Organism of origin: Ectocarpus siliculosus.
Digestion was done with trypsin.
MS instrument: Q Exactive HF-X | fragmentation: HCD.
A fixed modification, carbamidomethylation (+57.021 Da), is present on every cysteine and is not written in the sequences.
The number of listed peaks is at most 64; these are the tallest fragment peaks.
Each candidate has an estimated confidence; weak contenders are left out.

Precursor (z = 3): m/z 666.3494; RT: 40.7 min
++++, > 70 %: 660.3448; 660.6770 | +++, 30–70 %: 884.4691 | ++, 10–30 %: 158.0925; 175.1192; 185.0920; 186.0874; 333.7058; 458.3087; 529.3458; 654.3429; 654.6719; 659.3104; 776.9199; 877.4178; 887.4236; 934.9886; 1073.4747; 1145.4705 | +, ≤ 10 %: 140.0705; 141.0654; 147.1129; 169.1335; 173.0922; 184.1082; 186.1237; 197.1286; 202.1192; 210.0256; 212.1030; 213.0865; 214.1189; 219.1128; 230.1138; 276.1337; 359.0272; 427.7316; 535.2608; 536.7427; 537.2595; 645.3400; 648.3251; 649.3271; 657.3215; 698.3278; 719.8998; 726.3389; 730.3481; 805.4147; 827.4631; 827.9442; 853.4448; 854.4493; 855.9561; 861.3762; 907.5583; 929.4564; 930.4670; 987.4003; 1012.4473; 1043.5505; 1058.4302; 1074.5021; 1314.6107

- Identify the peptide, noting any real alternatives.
  QTGGTNYRPDLQHAALVR, probability 99%

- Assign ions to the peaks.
  * 175.1192 = y1 +R
* 458.3087 = y4 +ALV
* 529.3458 = y5 +A
* 333.7058 = y6++ +H
* 719.8998 = y12++
* 776.9199 = y13++ +N
* 855.9561 = y15++ +GT
* 884.4691 = y16++ +G
* 934.9886 = y17++ +T
* 230.1138 = b2 +QT
* 158.0925 = y1-NH3
* 212.1030 = b2-H2O
* 213.0865 = b2-NH3
* 1073.4747 = b10-NH3
* 536.7427 = b10-H2O++
* 1314.6107 = b12-NH3
* 657.3215 = b12-H2O++
* 726.3389 = b13-NH3++
* 202.1192 = a2
* 660.3448 = precursor-H2O+++
* 660.6770 = precursor-NH3+++
* 535.2608 = internal TNYR

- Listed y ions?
  y1, y4, y5, y6, y12, y13, y15, y16 and y17.

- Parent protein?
  60S ribosomal protein L28, putative (Esi_0168_0020, D8LGI5), residues 109 to 126.